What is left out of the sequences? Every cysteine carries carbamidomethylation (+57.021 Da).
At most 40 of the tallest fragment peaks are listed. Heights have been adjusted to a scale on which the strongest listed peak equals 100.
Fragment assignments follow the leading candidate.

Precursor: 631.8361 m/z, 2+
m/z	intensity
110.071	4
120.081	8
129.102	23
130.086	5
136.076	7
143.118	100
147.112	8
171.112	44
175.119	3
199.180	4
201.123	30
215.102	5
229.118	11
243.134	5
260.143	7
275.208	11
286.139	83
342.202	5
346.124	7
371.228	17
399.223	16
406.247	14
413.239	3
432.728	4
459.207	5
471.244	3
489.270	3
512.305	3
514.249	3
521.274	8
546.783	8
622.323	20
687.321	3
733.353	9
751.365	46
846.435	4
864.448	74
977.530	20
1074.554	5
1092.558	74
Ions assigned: {"y1+ +K": 147.11, "y2+ +K": 275.21, "y3+ +M": 406.25, "y4+ +D": 521.27, "y5+ +T": 622.32, "y6+ +E": 751.37, "y7+ +I": 864.45, "y7++": 432.73, "y8+ +I": 977.53, "y8++": 489.27, "y9+ +D": 1092.56, "y9++": 546.78, "b2+ +AV": 171.11, "b3+ +D": 286.14, "b4+ +I": 399.22, "b5+ +I": 512.31, "y1-H2O+": 129.10, "y1-NH3+": 130.09, "y6-H2O+": 733.35, "y7-H2O+": 846.44, "y9-H2O+": 1074.55, "a2+": 143.12, "a4+": 371.23, "internal-DI-CO": 201.12, "internal-VD": 215.10, "internal-DI": 229.12, "internal-IE": 243.13, "internal-MK": 260.14, "internal-DII": 342.20, "internal-ETD": 346.12, "internal-IETD": 459.21, "internal-DIIE": 471.24}
Proposed sequence: AVDIIETDMKK
Reliability: 99%
Other contenders: none
Precursor mass error: -0.9 ppm
Bonds covered: 9 of 10
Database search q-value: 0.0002
Precursor neutral mass: 1261.658 Da
Peptide ends: one end was not made by the enzyme
Residues the ladder does not order: A1-V2

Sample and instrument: Recorded for this sample: organism: Brassica napus; material: rapeseed protein isolate; extract: alkaline extraction, acid precipitation, soluble at pH 7.2, ultrafiltration 3 kDa. The digesting enzyme was trypsin. The peptide ions were fragmented by HCD; the mass spectrometer was Orbitrap Exploris 480.